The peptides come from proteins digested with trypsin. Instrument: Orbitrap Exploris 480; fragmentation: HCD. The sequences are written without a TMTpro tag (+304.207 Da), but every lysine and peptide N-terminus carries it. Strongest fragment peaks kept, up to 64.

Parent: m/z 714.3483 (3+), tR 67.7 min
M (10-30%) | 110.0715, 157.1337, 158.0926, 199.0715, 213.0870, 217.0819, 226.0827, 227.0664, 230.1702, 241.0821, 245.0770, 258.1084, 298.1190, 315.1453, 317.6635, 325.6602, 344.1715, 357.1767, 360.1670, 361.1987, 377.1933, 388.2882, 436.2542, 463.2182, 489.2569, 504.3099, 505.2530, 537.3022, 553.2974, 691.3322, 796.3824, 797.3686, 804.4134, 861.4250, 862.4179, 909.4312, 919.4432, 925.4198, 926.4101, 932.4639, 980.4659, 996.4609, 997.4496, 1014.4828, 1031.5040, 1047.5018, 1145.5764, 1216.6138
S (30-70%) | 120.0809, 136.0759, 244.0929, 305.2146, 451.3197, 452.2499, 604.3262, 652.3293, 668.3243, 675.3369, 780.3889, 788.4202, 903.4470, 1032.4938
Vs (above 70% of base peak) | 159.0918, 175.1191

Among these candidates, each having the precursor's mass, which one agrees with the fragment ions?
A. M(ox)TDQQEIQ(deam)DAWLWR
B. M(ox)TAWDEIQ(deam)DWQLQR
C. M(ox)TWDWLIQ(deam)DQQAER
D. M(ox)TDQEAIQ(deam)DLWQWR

Select D (M(ox)TDQEAIQ(deam)DLWQWR). Matched b and y fragment ions: 6 for A, 4 for B, 3 for C and 15 for D.

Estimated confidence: good, 95%
Fragment matches:
* 158.0926 = y1-NH3
* 159.0918 = imm(W)
* 175.1191 = y1
* 199.0715 = int(TD-H2O)
* 217.0819 = int(TD)
* 244.0929 = int(DQ)
* 245.0770 = int(Q(deam)D)
* 258.1084 = int(QE)
* 305.2146 = whole tag
* 315.1453 = int(WQ)
* 344.1715 = y2-NH3
* 361.1987 = y2
* 452.2499 = b1
* 489.2569 = y3
* 553.2974 = b2
* 604.3262 = b3-CH4SO
* 668.3243 = b3
* 675.3369 = y4
* 788.4202 = y5
* 796.3824 = b4
* 861.4250 = b5-CH4SO
* 903.4470 = y6
* 925.4198 = b5
* 932.4639 = b6-CH4SO
* 996.4609 = b6
* 1014.4828 = y7-H2O
* 1032.4938 = y7
* 1145.5764 = y8
* 1216.6138 = y9